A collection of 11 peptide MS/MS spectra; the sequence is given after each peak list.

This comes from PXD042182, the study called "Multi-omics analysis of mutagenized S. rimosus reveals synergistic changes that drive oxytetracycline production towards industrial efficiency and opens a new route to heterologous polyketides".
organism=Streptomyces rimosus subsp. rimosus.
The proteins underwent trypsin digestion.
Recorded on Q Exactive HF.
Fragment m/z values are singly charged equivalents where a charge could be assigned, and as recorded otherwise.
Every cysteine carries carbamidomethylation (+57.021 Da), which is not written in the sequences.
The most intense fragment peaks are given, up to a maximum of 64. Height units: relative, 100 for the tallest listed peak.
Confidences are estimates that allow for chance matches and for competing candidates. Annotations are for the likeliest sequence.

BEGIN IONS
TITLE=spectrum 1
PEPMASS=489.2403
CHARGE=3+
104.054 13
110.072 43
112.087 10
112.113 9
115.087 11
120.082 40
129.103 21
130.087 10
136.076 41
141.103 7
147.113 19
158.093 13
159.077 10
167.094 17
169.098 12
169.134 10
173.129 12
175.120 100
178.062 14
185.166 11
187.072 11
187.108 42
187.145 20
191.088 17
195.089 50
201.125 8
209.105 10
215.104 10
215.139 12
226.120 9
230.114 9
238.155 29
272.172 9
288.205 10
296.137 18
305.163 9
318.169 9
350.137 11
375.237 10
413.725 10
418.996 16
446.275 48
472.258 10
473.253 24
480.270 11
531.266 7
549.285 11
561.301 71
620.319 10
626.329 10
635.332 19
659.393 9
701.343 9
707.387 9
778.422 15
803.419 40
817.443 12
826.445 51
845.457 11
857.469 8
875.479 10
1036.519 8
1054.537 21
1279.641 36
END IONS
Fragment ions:
110.072	imm H
112.087	imm R-NH3
136.076	imm Y
158.093	y1-NH3
175.120	y1
187.108	a2
215.104	b2
272.172	y2
318.169	y5²⁺
350.137	int(GEY)
635.332	y5
803.419	y7
Suggested sequence: DVGEYVPAPEHPR
Probability correct: 90%
Lower-ranked matches: -
Monoisotopic mass: 1464.6997 Da; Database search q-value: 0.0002

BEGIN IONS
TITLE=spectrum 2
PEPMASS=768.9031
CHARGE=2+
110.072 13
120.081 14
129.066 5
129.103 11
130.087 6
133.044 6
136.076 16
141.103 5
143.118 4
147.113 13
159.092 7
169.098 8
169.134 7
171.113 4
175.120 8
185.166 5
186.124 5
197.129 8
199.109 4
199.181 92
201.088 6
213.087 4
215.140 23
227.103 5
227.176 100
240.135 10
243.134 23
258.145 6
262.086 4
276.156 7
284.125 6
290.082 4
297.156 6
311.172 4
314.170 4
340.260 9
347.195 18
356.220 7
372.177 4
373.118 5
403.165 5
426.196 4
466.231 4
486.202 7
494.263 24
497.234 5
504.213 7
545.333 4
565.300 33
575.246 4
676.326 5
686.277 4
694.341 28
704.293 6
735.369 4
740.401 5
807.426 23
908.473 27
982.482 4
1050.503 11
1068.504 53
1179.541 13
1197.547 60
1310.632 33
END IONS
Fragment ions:
120.081	imm F
129.103	y1-H2O
130.087	y1-NH3
133.044	imm C(cam)
147.113	y1
197.129	int(TL-H2O)
199.181	a2
201.088	int(EA)
215.140	int(TL)
227.176	b2
243.134	int(IE)
258.145	y2-H2O
262.086	int(CT)
276.156	y2
290.082	int(EC)
314.170	int(LEA)
340.260	b3
347.195	y3
356.220	int(LIE)
403.165	int(IEC)
494.263	y4
504.213	int(IECT)
565.300	y5
676.326	y6-H2O
694.341	y6
807.426	y7
908.473	y8
1050.503	y9-H2O
1068.504	y9
1179.541	y10-H2O
1197.547	y10
1310.632	y11
Suggested sequence: LLIECTLEAFAEK
Probability correct: 99%
Lower-ranked matches: -
Monoisotopic mass: 1535.7905 Da; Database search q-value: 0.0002

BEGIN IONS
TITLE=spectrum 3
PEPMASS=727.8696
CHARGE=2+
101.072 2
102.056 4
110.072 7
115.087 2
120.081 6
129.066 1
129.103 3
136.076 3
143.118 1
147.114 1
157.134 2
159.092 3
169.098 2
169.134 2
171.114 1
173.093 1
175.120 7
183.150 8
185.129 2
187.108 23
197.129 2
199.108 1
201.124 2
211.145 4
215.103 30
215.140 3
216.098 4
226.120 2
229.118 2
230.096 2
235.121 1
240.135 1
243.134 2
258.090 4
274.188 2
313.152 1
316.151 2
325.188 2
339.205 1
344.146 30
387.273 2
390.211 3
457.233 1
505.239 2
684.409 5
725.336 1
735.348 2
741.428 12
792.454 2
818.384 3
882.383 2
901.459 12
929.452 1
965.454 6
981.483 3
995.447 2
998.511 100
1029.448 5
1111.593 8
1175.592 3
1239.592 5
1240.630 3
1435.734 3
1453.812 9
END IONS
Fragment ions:
102.056	imm E
169.098	int(PA)
175.120	y1
183.150	int(LP-CO)
187.108	a2
201.124	int(VE-CO)
211.145	int(LP)
215.103	b2
215.140	int(EL-CO)
226.120	int(GPA)
229.118	int(VE)
230.096	int(PC-CO)
243.134	int(EL)
258.090	int(PC)
274.188	y2
316.151	a3
344.146	b3
387.273	y3
457.233	b4
684.409	y6
741.428	y7
901.459	y8
981.483	y9-NH3
998.511	y9
1111.593	y10
1240.630	y11
Suggested sequence: DVELPCGPAELVR
Probability correct: 99%
Lower-ranked matches: -
Monoisotopic mass: 1453.7235 Da; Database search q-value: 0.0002

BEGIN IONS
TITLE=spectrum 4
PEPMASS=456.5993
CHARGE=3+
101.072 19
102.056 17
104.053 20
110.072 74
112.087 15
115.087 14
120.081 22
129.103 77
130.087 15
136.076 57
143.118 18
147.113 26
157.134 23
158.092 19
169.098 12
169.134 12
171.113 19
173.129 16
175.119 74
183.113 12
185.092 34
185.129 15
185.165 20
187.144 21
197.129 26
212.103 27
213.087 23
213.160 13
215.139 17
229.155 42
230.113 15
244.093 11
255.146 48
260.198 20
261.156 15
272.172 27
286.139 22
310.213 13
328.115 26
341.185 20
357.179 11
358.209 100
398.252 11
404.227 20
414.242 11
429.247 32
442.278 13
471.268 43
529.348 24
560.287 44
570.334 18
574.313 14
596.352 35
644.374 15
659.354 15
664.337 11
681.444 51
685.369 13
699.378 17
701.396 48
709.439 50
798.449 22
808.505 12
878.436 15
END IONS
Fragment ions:
101.072	imm Q
104.053	imm M
112.087	imm R-NH3
129.103	y1-H2O
130.087	y1-NH3
147.113	y1
261.156	y2
341.185	y3-NH3
358.209	y3
398.252	b3
429.247	y4
560.287	y5
596.352	b5
659.354	y6
681.444	a6
709.439	b6
808.505	b7
Suggested sequence: LQRPTLVMAPNK
Probability correct: 99%
Lower-ranked matches: -
Monoisotopic mass: 1366.7755 Da; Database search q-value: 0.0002

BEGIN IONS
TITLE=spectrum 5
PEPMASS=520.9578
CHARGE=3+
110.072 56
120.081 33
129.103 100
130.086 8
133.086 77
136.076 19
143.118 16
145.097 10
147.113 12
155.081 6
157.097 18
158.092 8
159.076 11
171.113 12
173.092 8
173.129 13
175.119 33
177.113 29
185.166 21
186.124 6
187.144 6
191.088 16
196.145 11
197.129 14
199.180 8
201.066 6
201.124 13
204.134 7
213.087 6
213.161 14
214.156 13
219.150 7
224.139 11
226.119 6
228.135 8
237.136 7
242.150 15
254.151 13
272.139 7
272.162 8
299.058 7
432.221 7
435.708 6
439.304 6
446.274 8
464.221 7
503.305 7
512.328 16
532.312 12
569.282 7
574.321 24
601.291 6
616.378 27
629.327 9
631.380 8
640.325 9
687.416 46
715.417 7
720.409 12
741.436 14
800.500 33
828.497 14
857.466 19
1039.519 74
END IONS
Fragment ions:
129.103	a2
130.086	y1-NH3
147.113	y1
157.097	b2
186.124	y2-H2O
201.124	y4-NH3²⁺
204.134	y2
228.135	b3
532.312	y5
631.380	y6
Suggested sequence: GVASLATASATVNTLGK
Probability correct: 90%
Lower-ranked matches: -
Monoisotopic mass: 1559.8519 Da; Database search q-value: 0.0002

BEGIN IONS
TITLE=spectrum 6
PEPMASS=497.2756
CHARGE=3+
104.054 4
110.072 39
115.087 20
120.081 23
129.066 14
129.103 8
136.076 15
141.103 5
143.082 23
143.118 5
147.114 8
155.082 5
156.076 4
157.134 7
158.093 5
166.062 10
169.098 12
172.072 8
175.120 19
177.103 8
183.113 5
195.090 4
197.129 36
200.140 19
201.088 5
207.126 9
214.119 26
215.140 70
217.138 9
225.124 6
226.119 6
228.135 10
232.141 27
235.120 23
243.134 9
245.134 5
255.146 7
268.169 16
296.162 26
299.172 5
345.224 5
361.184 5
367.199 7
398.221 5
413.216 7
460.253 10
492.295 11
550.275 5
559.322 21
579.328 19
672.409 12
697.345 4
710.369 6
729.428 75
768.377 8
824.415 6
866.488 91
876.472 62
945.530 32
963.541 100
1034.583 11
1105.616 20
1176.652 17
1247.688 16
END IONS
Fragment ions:
110.072	imm H
115.087	int(AA-CO)
141.103	int(AP-CO)
143.082	int(AA)
158.093	y1-NH3
169.098	int(AP)
175.120	y1
195.090	int(HG)
207.126	int(PH-CO)
214.119	int(AAA)
215.140	a2
225.124	b2-H2O
232.141	y2
235.120	int(PH)
243.134	b2
296.162	b3-H2O
361.184	y3
367.199	b4-H2O
460.253	y4
559.322	y5
672.409	y6
729.428	y7
866.488	y8
945.530	y9-H2O
963.541	y9
1034.583	y10
1105.616	y11
1176.652	y12
1247.688	y13
Suggested sequence: EIAAAAPHGIVVEGR
Probability correct: 99%
Lower-ranked matches: -
Monoisotopic mass: 1488.8049 Da; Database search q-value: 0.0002

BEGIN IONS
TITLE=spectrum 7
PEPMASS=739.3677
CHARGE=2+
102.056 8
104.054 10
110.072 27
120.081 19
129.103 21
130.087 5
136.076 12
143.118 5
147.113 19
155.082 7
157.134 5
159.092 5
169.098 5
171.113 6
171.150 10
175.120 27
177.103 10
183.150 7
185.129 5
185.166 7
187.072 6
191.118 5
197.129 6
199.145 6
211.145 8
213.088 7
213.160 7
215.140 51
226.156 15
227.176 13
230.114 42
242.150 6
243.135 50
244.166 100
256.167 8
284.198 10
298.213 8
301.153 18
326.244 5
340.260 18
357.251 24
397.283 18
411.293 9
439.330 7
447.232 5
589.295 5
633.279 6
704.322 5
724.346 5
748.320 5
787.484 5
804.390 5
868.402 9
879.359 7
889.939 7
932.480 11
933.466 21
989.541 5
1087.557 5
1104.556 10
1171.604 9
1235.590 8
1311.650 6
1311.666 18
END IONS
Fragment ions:
102.056	imm E
104.054	imm M
129.103	y1-H2O
130.087	y1-NH3
147.113	y1
215.140	a2
226.156	y2-H2O
243.135	b2
244.166	y2
326.244	int(LVI)
357.251	y3
447.232	int(SM[Oxidation]LV)
989.541	y9
1104.556	y10
1171.604	y11-CH4SO
Suggested sequence: LEMDGESM[Oxidation]LVIPK
Probability correct: 95%
Lower-ranked matches: -
Monoisotopic mass: 1476.7204 Da; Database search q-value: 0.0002

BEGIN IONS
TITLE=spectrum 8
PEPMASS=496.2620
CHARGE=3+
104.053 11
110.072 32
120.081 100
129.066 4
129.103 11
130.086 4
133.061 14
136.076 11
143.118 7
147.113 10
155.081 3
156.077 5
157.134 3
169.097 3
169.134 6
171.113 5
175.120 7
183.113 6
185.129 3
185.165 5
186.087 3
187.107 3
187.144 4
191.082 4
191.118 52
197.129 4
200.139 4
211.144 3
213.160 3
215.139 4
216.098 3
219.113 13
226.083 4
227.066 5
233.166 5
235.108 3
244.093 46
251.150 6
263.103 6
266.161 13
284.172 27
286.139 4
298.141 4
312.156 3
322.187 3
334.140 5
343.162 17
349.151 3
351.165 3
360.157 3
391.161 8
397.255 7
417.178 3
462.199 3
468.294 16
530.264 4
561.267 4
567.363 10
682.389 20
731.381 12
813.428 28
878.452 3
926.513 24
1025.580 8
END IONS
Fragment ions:
104.053	imm M
110.072	imm H
120.081	imm F
129.103	y1-H2O
130.086	y1-NH3
143.118	int(VA-CO)
147.113	y1
157.134	int(AL-CO)
171.113	int(VA)
185.129	int(AL)
185.165	int(VL-CO)
191.118	a2
213.160	int(VL)
216.098	int(DQ-CO)
219.113	b2
235.108	int(FD-CO)
244.093	int(DQ)
251.150	int(LH)
263.103	int(FD)
266.161	y2-H2O
284.172	y2
286.139	int(DVA)
322.187	int(ALH)
334.140	b3
343.162	int(DQV)
360.157	int(LMD)
391.161	int(FDQ)
397.255	y3
417.178	int(MDVA)
462.199	b4
468.294	y4
561.267	b5
567.363	y5
682.389	y6
813.428	y7
926.513	y8
1025.580	y9
Suggested sequence: AFDQVLMDVALHK
Probability correct: 99%
Lower-ranked matches: -
Monoisotopic mass: 1485.7650 Da; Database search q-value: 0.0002

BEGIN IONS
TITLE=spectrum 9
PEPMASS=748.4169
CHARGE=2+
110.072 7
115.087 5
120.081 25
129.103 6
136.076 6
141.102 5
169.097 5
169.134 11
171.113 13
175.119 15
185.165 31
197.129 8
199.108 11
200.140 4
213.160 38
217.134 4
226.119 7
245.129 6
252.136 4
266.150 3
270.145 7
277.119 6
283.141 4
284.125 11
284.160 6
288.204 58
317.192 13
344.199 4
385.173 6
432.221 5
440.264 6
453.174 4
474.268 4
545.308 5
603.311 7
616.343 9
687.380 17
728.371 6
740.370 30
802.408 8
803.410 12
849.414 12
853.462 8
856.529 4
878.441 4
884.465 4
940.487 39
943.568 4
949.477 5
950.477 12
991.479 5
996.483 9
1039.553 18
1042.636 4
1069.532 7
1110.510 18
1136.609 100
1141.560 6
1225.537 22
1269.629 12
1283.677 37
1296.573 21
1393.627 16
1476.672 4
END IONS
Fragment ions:
110.072	imm H
120.081	imm F
169.134	int(PV-CO)
175.119	y1
185.165	a2
197.129	int(PV)
213.160	b2
217.134	int(FP-CO)
245.129	int(FP)
266.150	int(PVS-H2O)
284.160	int(PVS)
288.204	y2
344.199	int(VFP)
453.174	int(HEAD)
474.268	y4
603.311	y5
740.370	y6
853.462	y7
940.487	y8
1039.553	y9
1136.609	y10
1283.677	y11
Suggested sequence: IVFPVSIHEADLR
Probability correct: 99%
Lower-ranked matches: -
Monoisotopic mass: 1494.8195 Da; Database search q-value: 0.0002

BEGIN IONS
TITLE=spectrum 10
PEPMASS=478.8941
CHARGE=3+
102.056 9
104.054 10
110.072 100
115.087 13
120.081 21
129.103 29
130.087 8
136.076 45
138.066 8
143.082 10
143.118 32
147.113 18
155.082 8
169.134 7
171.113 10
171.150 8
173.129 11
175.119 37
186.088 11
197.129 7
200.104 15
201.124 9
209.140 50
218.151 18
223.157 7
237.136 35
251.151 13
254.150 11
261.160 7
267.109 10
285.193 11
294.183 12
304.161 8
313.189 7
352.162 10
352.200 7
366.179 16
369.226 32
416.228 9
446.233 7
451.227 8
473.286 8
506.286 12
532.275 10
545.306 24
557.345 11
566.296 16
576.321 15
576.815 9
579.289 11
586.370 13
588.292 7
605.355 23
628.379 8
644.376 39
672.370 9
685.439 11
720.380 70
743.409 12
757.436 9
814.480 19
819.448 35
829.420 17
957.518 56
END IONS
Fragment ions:
102.056	imm E
104.054	imm M
110.072	imm H
136.076	imm Y
175.119	y1
223.157	a2
251.151	b2
416.228	y4-CH4SO
566.296	b5
579.289	y5-CH4SO
Suggested sequence: HLLSDPEYGTM[Oxidation]R
Probability correct: 90%
Lower-ranked matches: -
Monoisotopic mass: 1433.6609 Da; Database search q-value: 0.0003

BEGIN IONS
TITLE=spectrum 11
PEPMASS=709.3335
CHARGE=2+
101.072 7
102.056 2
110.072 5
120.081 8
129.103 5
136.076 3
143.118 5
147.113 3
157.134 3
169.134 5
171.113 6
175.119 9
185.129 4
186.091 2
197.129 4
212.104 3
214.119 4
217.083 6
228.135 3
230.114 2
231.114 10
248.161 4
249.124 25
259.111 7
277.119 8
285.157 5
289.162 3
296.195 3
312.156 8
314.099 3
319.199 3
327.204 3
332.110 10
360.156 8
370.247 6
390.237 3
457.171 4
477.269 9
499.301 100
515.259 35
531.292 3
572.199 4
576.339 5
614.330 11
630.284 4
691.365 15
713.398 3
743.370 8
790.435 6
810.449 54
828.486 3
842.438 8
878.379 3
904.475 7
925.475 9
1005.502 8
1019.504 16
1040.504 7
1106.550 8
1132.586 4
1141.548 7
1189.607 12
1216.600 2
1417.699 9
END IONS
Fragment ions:
102.056	a1
120.081	imm F
143.118	int(AV-CO)
169.134	int(PV-CO)
171.113	int(AV)
175.119	y1
197.129	int(PV)
217.083	int(TD)
228.135	int(GAV)
249.124	a2
259.111	b2-H2O
277.119	b2
312.156	int(DPV)
314.099	int(TDD-H2O)
332.110	int(TDD)
360.156	b3-H2O
499.301	y5
614.330	y6
713.398	y7
810.449	y8
925.475	y9
1040.504	y10
1141.548	y11
Suggested sequence: EFTDDPVDPGAVR
Probability correct: 99%
Lower-ranked matches: -
Monoisotopic mass: 1416.6521 Da; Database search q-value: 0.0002